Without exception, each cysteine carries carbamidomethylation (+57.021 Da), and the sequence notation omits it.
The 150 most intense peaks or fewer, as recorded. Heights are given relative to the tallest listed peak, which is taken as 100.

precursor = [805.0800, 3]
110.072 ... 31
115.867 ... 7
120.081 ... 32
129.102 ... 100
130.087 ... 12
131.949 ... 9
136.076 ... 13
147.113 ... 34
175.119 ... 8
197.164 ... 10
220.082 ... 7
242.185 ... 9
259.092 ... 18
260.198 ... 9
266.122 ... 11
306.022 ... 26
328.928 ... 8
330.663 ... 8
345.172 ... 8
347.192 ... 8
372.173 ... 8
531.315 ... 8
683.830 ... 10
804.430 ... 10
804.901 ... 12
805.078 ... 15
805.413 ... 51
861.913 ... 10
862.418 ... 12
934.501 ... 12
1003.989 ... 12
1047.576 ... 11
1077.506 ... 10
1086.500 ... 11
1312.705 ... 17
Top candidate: KINESTQNWHQLENIGNFIK
Probability correct: 0.90
Modified residues: none
Monoisotopic mass: 2412.2186 Da
Precursor error: -0.2 ppm
Explained intensity: 57%
Bonds covered: 8 of 19
Protein match: Calponin-1 (CNN1, P51911)
Location: 74-93
Precursor neutral mass: 2412.218 Da
Stretches of unproven order: K1-I2, N3-W9, H10-Q11, E13-N14, I15-N17
Peak assignments:
ion	m/z
y1	147.113
y2	260.198
y8	934.501
y9	1047.576
y11	1312.705
b2	242.185
b11^2	683.830
b14^2	861.913
b17^2	1003.989
y1-H2O	129.102
y1-NH3	130.087
p^3	805.078
imm. H	110.072
imm. F	120.081
b14^2 iso1	862.418

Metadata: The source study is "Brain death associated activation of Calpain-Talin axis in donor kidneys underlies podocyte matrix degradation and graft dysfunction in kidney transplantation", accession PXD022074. Organism: Homo sapiens. Sample conditions: run type: fraction series; material: kidney cortex biopsy, pooled; fraction: gel slice 17. Enzymatic digestion was performed using trypsin. Spectrometer: Q Exactive HF.